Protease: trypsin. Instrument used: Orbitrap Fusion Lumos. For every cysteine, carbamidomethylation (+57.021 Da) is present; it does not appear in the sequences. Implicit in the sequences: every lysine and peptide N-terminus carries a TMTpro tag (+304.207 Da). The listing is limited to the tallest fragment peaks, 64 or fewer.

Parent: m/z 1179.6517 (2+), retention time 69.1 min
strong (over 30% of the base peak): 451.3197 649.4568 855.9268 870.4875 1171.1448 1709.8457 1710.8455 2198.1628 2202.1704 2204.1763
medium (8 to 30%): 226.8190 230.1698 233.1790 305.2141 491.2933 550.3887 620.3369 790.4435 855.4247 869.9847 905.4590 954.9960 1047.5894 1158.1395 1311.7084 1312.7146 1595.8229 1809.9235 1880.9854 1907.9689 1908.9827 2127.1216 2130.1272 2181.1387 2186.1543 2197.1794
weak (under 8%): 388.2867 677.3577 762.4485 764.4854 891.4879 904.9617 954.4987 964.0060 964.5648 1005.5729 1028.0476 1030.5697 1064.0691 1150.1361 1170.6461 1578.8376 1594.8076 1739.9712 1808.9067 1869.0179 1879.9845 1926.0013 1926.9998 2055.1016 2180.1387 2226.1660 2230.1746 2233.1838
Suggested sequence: WEGITRPYSAEDVVK
P(correct): 99%
PTMs: only the fixed ones | Elemental formula: C95[13C]14H170N22[15N]4O31 | Cleavages seen: 11 of 14 | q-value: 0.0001 | Precursor neutral mass: 2357.289 Da
Assigned peaks: whole tag = 305.2141 | y1 = 451.3197 | b1 = 491.2933 | y2 = 550.3887 | b2 = 620.3369 | y3 = 649.4568 | b3 = 677.3577 | a4 = 762.4485 | y4 = 764.4854 | b4 = 790.4435 | b12^2 = 855.4247 | y13^2 = 869.9847 | b5 = 891.4879 | b13^2 = 904.9617 | b13^2 13C = 905.4590 | b14^2 = 954.4987 | y6 = 964.5648 | b6-NH3 = 1030.5697 | b6 = 1047.5894 | precursor-H2O^2 = 1170.6461 | precursor-NH3^2 = 1171.1448 | y9 = 1311.7084 | y9 13C = 1312.7146 | b11 = 1594.8076 | b11 13C = 1595.8229 | b12 = 1709.8457 | b12 13C = 1710.8455 | b13 = 1808.9067 | b13 13C = 1809.9235 | a14 = 1879.9845 | a14 13C = 1880.9854 | b14 = 1907.9689